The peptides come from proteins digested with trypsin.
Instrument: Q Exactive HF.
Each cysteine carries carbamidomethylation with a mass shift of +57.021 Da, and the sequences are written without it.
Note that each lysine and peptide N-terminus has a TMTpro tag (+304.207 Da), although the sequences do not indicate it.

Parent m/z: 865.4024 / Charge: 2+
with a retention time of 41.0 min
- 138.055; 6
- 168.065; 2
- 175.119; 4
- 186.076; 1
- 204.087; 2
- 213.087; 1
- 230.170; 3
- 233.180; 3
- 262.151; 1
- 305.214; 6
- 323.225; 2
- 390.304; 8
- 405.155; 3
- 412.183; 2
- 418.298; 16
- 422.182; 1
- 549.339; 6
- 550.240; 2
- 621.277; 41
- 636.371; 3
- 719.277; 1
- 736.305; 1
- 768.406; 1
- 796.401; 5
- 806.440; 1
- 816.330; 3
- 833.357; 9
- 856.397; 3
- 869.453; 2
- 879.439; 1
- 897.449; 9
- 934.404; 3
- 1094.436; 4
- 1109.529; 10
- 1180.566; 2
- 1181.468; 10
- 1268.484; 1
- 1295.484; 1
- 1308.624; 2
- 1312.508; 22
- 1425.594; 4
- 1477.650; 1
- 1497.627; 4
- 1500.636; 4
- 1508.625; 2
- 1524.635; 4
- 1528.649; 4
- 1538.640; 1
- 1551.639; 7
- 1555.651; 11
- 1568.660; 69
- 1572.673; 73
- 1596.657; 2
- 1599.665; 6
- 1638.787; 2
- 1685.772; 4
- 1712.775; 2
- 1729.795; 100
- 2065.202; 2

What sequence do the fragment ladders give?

The uncharged mass of the precursor at m/z 865.4024 (2+) is 1728.790 Da.

Take water plus a proton (19.018) as the start and read the y series from the C-terminus:
y1 175.119: +156.101 = R
y2 262.151: +87.032 = S
y3 422.182: +160.031 = C(+57.02)
y4 550.240: +128.058 = Q
y5 621.277: +71.037 = A
y6 736.305: +115.028 = D
y7 833.357: +97.052 = P
y8 934.404: +101.047 = T
y9 1094.436: +160.032 = C(+57.02)
y10 1181.468: +87.032 = S
y11 1312.508: +131.040 = M
Step from the final y ion to the whole peptide (MH+): 417.29 = L/I with the terminal +304.21

In the b series, reading runs from the N-terminus and begins at a proton (1.007):
b1 418.298: +417.291 = L/I with the terminal +304.21
b2 549.339: +131.041 = M
b3 636.371: +87.032 = S
b4 796.401: +160.030 = C(+57.02)
b5 897.449: +101.048 = T
b7 1109.529: +212.080 = a gap that may be D + P (this step gives no order)
b8 1180.566: +71.037 = A
b9 1308.624: +128.058 = Q
Beyond the last b ion, up to the whole peptide (MH+, less water): 403.16 = a gap (residues unknown)

The peptide in the match is IMSCTPDAQCSR, at 1728.792 Da by calculation. The mass differences alone cannot distinguish L from I.

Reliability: confident
Peak annotations: y1 = 175.119, y2 = 262.151, y3 = 422.182, y4 = 550.240, y5 = 621.277, y6 = 736.305, y7 = 833.357, y8 = 934.404, y9 = 1094.436, y10 = 1181.468, y11 = 1312.508, b1 = 418.298, b2 = 549.339, b3 = 636.371, b4 = 796.401, b5 = 897.449, b7 = 1109.529, b8 = 1180.566, b9 = 1308.624, y3-17 = 405.155, y6-17 = 719.277, y7-17 = 816.330, y11-17 = 1295.484, b5-18 = 879.439, a1 = 390.304, a4 = 768.406, a5 = 869.453, prec-18^2+ = 856.397, prec = 1729.795, int PDAQ = 412.183, cleaved tag = 305.214